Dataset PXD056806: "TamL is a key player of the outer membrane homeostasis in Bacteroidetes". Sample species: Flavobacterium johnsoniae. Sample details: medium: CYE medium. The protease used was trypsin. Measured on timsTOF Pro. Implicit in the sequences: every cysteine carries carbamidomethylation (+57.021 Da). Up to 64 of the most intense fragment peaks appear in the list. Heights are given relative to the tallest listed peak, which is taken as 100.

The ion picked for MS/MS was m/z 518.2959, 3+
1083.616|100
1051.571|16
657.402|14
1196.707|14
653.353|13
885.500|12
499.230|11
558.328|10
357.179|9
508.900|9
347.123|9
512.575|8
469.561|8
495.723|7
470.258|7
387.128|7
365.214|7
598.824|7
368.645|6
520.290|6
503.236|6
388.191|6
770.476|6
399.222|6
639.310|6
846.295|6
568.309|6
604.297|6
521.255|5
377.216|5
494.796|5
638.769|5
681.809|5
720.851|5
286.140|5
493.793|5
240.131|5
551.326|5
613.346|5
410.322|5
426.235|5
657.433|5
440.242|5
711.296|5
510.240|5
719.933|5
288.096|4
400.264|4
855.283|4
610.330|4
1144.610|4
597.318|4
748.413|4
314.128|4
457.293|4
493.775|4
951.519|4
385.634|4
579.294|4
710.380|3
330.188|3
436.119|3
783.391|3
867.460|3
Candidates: {"N(+0.98)GIAIPTDLVTGKPR": "95%"}
Monoisotopic mass: 1551.8621 Da | Explained intensity: 40% | Cleavages seen: 10 of 14 | Observed mass: 1551.866 Da | Order not shown by the fragments: N1-I3, K13-R15
Interpreted peaks:
  1083.616 y10
  657.402 y6
  1196.707 y11
  885.500 y8
  558.328 y5
  357.179 b4
  470.258 b5
  770.476 y7
  286.140 b3
  493.793 y9++
  400.264 y3
  457.293 y4
  783.391 b8